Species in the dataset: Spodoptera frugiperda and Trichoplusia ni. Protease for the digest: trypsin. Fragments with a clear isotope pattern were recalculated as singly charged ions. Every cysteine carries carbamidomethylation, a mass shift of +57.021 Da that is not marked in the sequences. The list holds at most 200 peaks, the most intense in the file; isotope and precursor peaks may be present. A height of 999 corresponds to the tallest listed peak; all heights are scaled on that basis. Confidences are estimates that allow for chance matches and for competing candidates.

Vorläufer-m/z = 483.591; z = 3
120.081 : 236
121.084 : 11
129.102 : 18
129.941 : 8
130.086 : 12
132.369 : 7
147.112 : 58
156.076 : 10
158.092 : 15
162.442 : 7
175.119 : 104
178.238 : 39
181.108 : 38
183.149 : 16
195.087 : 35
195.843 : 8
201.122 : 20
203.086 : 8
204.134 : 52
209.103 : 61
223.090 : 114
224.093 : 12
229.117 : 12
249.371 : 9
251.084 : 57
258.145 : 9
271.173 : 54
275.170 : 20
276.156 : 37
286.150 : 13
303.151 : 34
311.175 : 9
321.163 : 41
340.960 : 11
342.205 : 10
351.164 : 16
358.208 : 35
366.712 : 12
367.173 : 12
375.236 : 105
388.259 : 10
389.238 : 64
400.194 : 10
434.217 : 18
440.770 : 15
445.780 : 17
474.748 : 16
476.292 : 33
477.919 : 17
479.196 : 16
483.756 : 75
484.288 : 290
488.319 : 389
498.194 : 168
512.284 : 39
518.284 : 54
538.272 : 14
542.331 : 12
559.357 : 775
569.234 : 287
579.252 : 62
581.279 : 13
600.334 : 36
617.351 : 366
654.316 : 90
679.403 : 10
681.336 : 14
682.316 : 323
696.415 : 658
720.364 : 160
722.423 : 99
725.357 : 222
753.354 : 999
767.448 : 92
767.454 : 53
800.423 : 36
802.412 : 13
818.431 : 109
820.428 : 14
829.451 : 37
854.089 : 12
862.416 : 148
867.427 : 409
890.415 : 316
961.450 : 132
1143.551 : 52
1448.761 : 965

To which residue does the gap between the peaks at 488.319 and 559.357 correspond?
The residue matching the gap of 71.038 is alanine (A), residue mass 71.037.

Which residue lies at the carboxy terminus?
That is arginine (R).

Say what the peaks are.
b_7 at 753.354, precursor at 1448.761, y_5 at 559.357, y_6 at 696.415, y_4 at 488.319, b_6 at 682.316, b_8 at 890.415, b_5 at 569.234, a_7 at 725.357, b_4 at 498.194, a_8 at 862.416, b_9 at 961.450, y_3 at 375.236, y_1 at 175.119, int AH at 209.103, y_7 at 767.454, b_11-H2O at 1143.551, int AH-CO at 181.108, y_3-NH3 at 358.208, y_9++ at 476.292, int LS at 201.122, precursor-NH3+++ at 477.919, y_8++ at 440.770, y_1-NH3 at 158.092, y_5-NH3 at 542.331

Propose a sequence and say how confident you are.
[-17.0265]-QRDDALAHALSLR
P(correct): 0.99